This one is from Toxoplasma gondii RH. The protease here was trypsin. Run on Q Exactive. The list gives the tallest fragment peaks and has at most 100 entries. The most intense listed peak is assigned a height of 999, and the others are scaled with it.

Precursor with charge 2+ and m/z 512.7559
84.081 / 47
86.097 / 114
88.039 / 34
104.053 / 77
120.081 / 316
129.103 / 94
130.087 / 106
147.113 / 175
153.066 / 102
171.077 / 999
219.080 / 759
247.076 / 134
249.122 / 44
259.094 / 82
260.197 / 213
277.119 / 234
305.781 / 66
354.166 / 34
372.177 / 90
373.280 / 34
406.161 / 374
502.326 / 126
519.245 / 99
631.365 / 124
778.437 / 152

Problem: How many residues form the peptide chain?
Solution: The peptide is 8 residues long.

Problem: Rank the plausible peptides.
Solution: DMFEEILK
Conf.: firm

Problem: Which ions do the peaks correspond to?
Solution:
y1+: 147.113
y2+: 260.197
y3+: 373.280
y4+: 502.326
y5+: 631.365
y6+: 778.437
b2+: 247.076
y1-H2O+: 129.103
y1-NH3+: 130.087
a1+: 88.039
a2+: 219.080
internal FE-CO: 249.122
internal EE: 259.094
internal FE: 277.119
internal EEI-H2O: 354.166
internal EEI: 372.177
internal FEE: 406.161
internal FEEI: 519.245
imm(K-NH3): 84.081
imm(L/I): 86.097
imm(M): 104.053
imm(F): 120.081

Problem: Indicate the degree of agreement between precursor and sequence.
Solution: With a calculated m/z of 512.7546, the error comes to +2.5 ppm.

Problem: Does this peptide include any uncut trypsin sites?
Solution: There are none.